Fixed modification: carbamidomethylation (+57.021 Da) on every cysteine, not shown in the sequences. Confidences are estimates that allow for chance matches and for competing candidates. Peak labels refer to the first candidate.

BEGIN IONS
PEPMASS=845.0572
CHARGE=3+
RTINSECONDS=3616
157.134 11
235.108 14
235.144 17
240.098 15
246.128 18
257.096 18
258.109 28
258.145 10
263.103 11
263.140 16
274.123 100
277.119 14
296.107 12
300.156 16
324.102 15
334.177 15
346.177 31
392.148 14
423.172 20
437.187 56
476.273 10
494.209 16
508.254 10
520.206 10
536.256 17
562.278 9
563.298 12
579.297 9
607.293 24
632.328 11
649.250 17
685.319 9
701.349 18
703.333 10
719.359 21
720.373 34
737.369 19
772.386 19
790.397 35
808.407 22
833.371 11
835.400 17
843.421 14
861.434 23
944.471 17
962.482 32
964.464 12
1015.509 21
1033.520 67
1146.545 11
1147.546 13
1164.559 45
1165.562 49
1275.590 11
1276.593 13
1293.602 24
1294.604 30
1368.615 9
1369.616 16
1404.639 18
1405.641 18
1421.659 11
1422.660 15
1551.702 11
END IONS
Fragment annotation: -
Putative IDs: no peptide assigned
Measured neutral mass: 2532.150 Da

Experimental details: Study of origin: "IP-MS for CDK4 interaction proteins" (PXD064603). The sample was obtained from Homo sapiens. Experimental condition: strain: HEK-293T; material: cells; genotype: Flag-CDK4 overexpression; treatment: anti-Flag immunoprecipitation; time: 48 h after transfection; extract: Flag M2-agarose pull-down, SDS-PAGE. Cleaved with trypsin. Instrument = Orbitrap Fusion Lumos; fragmentation = HCD.